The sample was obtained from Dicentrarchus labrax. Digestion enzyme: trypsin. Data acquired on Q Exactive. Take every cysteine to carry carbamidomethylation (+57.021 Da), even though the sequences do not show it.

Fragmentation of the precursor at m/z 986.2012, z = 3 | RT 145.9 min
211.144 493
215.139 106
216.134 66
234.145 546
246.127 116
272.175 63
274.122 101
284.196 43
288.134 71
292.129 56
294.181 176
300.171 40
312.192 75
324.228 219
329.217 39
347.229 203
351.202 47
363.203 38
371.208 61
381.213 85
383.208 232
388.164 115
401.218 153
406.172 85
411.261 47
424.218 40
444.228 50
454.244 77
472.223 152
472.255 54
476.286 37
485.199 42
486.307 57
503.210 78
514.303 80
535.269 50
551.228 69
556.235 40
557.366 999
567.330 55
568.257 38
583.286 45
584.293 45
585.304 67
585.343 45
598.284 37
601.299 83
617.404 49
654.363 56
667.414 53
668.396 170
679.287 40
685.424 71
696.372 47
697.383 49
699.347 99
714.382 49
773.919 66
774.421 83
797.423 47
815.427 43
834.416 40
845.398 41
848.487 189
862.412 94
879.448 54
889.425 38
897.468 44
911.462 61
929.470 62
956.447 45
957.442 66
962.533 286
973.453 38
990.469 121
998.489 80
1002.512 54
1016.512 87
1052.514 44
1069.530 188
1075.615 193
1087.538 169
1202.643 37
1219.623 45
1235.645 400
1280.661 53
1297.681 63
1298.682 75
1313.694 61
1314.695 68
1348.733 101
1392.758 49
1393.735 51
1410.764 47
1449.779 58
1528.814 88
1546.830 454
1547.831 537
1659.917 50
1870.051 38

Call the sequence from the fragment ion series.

Neutral mass 2955.582 Da (precursor m/z 986.2012, 3+).

y ions in order from the C-terminus, measured from water plus a proton (19.018):
y2 234.145: +215.127 = a gap that fits K + S (order open)
y3 347.229: +113.084 = L/I
y5 557.366: +210.137 = a gap that fits L/I + P (order open)
y6 685.424: +128.058 = Q
y7 848.487: +163.063 = Y
y8 962.533: +114.046 = N
y9 1075.615: +113.082 = L/I
y10 1235.645: +160.030 = C(+57.02)
y11 1348.733: +113.088 = L/I
y12 1449.779: +101.046 = T
y13 1546.830: +97.051 = P
y14 1659.917: +113.087 = L/I
y16 1870.051: +210.134 = a gap that fits L/I + P (order open)
Taking the last y ion from MH+ leaves 1086.54 = residues not identified by this step

b ladder, read from the N-terminal end, beginning with a proton (1.007):
b2 215.139: +214.132 = a gap that fits L/I + T (order open)
b3 401.218: +186.079 = W
b4 514.303: +113.085 = L/I
b5 585.343: +71.040 = A
b6 714.382: +129.039 = E
b7 815.427: +101.045 = T
b8 929.470: +114.043 = N
b9 1016.512: +87.042 = S
b10 1087.538: +71.026 = A
b12 1297.681: +210.143 = a gap that fits L/I + P (order open)
b13 1410.764: +113.083 = L/I

Sequence with mass gaps: {214.132}WLAETNSA{210.143}LPTLCLNYQ{210.137}L{215.127}. Mass does not tell L from I, so L stands for either.

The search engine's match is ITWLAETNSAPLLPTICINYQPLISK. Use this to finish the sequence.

IT weighs 214.132, for the gap of 214.132.
PL weighs 210.137, for the gap of 210.143.
PL weighs 210.137, for the gap of 210.137.
SK weighs 215.127, for the gap of 215.127.
Whole peptide: calculated 2955.578 Da, measured 2955.582.

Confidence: 99%
Annotation: y2 = 234.145; y3 = 347.229; y5 = 557.366; y6 = 685.424; y7 = 848.487; y8 = 962.533; y9 = 1075.615; y10 = 1235.645; y11 = 1348.733; y12 = 1449.779; y13 = 1546.830; y13++ = 773.919; y14 = 1659.917; y16 = 1870.051; b2 = 215.139; b3 = 401.218; b4 = 514.303; b5 = 585.343; b6 = 714.382; b7 = 815.427; b8 = 929.470; b9 = 1016.512; b10 = 1087.538; b12 = 1297.681; b13 = 1410.764; y2-H2O = 216.134; y3-H2O = 329.217; y6-H2O = 667.414; y6-NH3 = 668.396; y13-H2O = 1528.814; b3-H2O = 383.208; b5-H2O = 567.330; b6-H2O = 696.372; b7-H2O = 797.423; b8-H2O = 911.462; b9-H2O = 998.489; b10-H2O = 1069.530; b12-NH3 = 1280.661; b13-H2O = 1392.758; b13-NH3 = 1393.735; a4 = 486.307; internal-PL = 211.144; internal-IC-CO = 246.127; internal-WL-CO = 272.175; internal-IC = 274.122; internal-TW = 288.134; internal-YQ = 292.129; internal-LPT-H2O = 294.181; internal-WL = 300.171; internal-LPT = 312.192; internal-PLL = 324.228; internal-WLA = 371.208; internal-CIN = 388.164; internal-NYQ = 406.172; internal-PLIS = 411.261; internal-PTIC = 472.223; internal-TWLA = 472.255; internal-CINY = 551.228; internal-PTICI = 585.304; internal-PTICIN = 699.347; y13++ iso1 = 774.421; b12 iso1 = 1298.682; y13 iso1 = 1547.831